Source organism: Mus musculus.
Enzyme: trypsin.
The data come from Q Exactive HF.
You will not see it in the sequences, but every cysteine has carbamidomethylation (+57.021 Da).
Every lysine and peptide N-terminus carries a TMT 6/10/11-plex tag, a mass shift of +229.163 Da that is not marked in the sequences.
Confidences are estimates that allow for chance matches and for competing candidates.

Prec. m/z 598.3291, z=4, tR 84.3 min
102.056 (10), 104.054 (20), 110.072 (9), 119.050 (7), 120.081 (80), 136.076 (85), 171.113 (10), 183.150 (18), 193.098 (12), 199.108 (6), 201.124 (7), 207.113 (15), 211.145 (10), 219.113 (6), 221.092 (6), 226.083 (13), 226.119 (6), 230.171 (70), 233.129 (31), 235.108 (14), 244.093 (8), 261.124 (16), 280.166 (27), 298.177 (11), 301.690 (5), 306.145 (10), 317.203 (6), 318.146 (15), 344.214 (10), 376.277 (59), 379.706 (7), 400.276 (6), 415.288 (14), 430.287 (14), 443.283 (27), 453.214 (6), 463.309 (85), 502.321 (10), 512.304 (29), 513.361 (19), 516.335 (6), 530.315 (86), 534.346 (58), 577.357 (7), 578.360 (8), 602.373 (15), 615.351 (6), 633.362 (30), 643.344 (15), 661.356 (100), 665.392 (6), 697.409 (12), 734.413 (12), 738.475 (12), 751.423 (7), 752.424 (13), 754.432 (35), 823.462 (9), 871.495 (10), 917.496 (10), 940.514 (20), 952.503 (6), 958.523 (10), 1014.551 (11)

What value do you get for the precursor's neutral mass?
In daltons, 2389.287, from (m/z − 1.00728) × 4.

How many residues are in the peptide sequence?
Length: 19 residues.

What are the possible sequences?
* GGVSMPLSFAVTPYGYASK [0.99]

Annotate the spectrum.
imm. M = 104.054; imm. F = 120.081; imm. Y = 136.076; int AV = 171.113; int PL-CO = 183.150; int YG-CO = 193.098; int TP = 199.108; int LS = 201.124; int SF-CO = 207.113; int PL = 211.145; int FA = 219.113; int YG = 221.092; tag ion = 230.171; int PY-CO = 233.129; int SF = 235.108; int PY = 261.124; int PLS-H2O = 280.166; int PLS = 298.177; int SFA = 306.145; int PYG = 318.146; b2 = 344.214; y1 = 376.277; a3 = 415.288; b3 = 443.283; y2 = 463.309; a4 = 502.321; b4-H2O = 512.304; y3-H2O = 516.335; b4 = 530.315; y3 = 534.346; int PLSFAV = 615.351; a5 = 633.362; b5 = 661.356; y4 = 697.409; y5 = 754.432; b7 = 871.495; y6 = 917.496; b8-H2O = 940.514; b8 = 958.523; y7 = 1014.551